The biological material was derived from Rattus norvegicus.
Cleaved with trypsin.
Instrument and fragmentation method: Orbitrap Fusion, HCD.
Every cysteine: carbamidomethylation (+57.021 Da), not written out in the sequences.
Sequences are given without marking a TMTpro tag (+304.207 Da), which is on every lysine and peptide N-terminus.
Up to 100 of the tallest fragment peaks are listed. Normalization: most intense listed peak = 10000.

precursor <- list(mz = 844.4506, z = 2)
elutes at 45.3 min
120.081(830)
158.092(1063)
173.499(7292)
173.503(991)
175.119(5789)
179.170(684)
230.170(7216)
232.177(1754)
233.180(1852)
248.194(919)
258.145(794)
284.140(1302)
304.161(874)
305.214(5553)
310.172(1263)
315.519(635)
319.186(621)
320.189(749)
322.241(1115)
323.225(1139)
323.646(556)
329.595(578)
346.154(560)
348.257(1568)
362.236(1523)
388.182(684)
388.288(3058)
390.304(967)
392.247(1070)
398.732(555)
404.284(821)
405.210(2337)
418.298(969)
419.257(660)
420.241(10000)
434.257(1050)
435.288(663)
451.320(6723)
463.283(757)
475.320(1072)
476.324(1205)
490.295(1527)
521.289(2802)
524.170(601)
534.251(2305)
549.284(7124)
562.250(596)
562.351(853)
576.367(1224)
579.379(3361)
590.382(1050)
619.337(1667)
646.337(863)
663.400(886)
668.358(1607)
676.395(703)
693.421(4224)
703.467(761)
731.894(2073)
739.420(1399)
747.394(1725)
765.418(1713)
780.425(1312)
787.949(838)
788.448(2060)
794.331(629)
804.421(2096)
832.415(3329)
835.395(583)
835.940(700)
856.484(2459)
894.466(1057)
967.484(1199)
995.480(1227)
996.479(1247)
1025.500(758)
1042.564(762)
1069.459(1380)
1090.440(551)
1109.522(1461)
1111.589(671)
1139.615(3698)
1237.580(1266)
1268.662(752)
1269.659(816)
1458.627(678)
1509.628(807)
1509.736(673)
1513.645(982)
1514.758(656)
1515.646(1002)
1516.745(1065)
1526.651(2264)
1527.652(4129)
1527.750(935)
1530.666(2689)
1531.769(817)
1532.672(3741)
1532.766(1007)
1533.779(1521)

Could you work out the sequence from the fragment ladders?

The neutral mass of the precursor (m/z 844.4506, 2+) is 1686.887 Da.

y ladder (C-terminus first), start = water + proton (19.018):
y1 451.320: +432.302 = K(+304.21)
y2 579.379: +128.059 = Q
y3 693.421: +114.042 = N
y4 856.484: +163.063 = Y
y5 1042.564: +186.080 = W
y6 1139.615: +97.051 = P
y7 1268.662: +129.047 = E
Last y ion to MH+: 419.23 = D with the terminal +304.21

Stepping through the b ions from the N-terminus, beginning from a proton (1.007):
b1 420.241: +419.234 = D with the terminal +304.21
b2 549.284: +129.043 = E
b3 646.337: +97.053 = P
b4 832.415: +186.078 = W
b5 995.480: +163.065 = Y
b6 1109.522: +114.042 = N
b7 1237.580: +128.058 = Q
Remainder from the last b ion to MH+ minus water: 432.30 = K(+304.21)

Matched peptide: DEPWYNQK. Calculated mass: 1686.886 Da.

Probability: 0.99
Annotated peaks: 420.241 is b1 | 549.284 is b2 | 451.320 is y1 | 305.214 is tag ion | 693.421 is y3 | 1139.615 is y6 | 579.379 is y2 | 832.415 is b4 | 521.289 is a2 | 856.484 is y4 | 804.421 is a4 | 1109.522 is b6 | 1237.580 is b7 | 996.479 is b5 iso1 | 995.480 is b5 | 967.484 is a5 | 392.247 is a1 | 646.337 is b3 | 562.351 is y2-NH3 | 1269.659 is y7 iso1 | 1042.564 is y5 | 1268.662 is y7 | 676.395 is y3-NH3 | 835.940 is precursor-NH3^2
Further peaks fit a co-eluting peptide: GGAEQFMEETER (2+, m/z 844.40): 175.119 is y1 | 304.161 is y2 | 405.210 is y3 | 419.257 is b2 | 490.295 is b3 | 534.251 is y4 | 619.337 is b4 | 747.394 is b5 | 794.331 is y6 | 894.466 is b6 | 1025.500 is b7 | 1069.459 is y8